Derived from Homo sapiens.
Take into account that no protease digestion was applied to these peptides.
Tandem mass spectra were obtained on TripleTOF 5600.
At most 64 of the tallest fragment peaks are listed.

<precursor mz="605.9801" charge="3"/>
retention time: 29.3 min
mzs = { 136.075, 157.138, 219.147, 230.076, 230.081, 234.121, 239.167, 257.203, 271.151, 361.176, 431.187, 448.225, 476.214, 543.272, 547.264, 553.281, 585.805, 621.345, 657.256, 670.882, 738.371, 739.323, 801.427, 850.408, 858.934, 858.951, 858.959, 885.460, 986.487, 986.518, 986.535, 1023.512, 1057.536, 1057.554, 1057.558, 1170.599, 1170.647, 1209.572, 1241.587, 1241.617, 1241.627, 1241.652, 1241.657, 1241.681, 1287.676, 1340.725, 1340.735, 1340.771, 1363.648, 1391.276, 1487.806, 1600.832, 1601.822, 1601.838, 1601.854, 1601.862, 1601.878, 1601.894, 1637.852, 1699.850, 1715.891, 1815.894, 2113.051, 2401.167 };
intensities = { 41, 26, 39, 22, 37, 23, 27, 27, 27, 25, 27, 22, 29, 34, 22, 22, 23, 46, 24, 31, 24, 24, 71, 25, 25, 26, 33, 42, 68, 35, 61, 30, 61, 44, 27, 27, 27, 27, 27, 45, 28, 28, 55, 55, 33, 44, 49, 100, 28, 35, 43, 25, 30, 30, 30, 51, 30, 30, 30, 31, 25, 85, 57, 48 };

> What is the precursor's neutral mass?
1814.918 Da = 3 × (m/z − 1.00728).

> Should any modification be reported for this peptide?
No modification to report.

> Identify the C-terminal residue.
K, lysine.

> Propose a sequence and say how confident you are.
  VDNFVALATGEKGFGYK - 0.99

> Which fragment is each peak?
801.427 is y(15)(2+) | 986.487 is y(9) | 1057.536 is y(10) | 621.345 is y(12)(2+) | 1340.725 is y(13) | 1487.806 is y(14) | 885.460 is y(8) | 136.075 is Y immonium | 670.882 is y(13)(2+) | 1699.850 is y(16)-NH3 | 1601.838 is y(15) | 476.214 is b(4) | 1241.652 is y(12) | 1170.599 is y(11) | 858.934 is y(16)(2+) | 850.408 is y(16)-NH3(2+) | 585.805 is y(11)(2+) | 448.225 is a(4)

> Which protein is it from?
Peptidyl-prolyl cis-trans isomerase B (PPIB, P23284), residues 73 to 89.

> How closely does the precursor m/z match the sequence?
m/z calculated: 605.9807. Resulting error: -1.0 ppm.